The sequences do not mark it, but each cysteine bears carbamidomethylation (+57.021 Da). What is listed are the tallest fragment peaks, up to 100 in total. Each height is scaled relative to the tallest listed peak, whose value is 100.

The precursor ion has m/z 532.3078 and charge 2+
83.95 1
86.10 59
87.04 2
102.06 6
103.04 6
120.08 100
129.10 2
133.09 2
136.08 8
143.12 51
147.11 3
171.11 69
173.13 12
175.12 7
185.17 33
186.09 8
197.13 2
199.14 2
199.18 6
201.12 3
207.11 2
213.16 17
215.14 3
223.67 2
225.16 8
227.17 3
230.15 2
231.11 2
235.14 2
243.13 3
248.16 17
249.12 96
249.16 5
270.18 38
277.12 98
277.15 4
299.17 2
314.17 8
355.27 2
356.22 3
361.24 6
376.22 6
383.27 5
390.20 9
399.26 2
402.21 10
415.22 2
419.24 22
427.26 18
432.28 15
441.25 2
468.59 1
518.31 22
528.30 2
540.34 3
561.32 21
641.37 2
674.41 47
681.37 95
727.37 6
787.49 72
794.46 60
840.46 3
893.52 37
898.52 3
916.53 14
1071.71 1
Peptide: FEILEAITK (99%)
PTMs: none
Monoisotopic mass: 1062.5961 Da
Error: +4.6 ppm
Matched intensity: 52%
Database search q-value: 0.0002
Precursor neutral mass: 1062.601 Da
Interpreted peaks: 86.10 is immonium L/I | 102.06 is immonium E | 120.08 is immonium F | 129.10 is y1-H2O | 147.11 is y1 | 197.13 is int(IT-H2O) | 199.18 is int(IL-CO) | 215.14 is int(IT) | 227.17 is int(IL) | 230.15 is y2-H2O | 243.13 is int(EI) | 248.16 is y2 | 249.12 is a2 | 277.12 is b2 | 314.17 is int(LEA) | 356.22 is int(EIL) | 361.24 is y3 | 390.20 is b3 | 415.22 is int(EAIT) | 427.26 is int(ILEA) | 432.28 is y4 | 561.32 is y5 | 674.41 is y6 | 787.49 is y7 | 898.52 is y8-H2O | 916.53 is y8

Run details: Sample source (organism): Arabidopsis thaliana. Sample details: strain: Col-0; material: root; treatment: biotin 150 µM, 1 h; extract: streptavidin pull-down of biotinylated proteins. Proteolytic enzyme: trypsin. For these measurements the instrument was Q Exactive HF. The peak lists were processed by MaxQuant, which moves fragments of known charge to their 1+ m/z.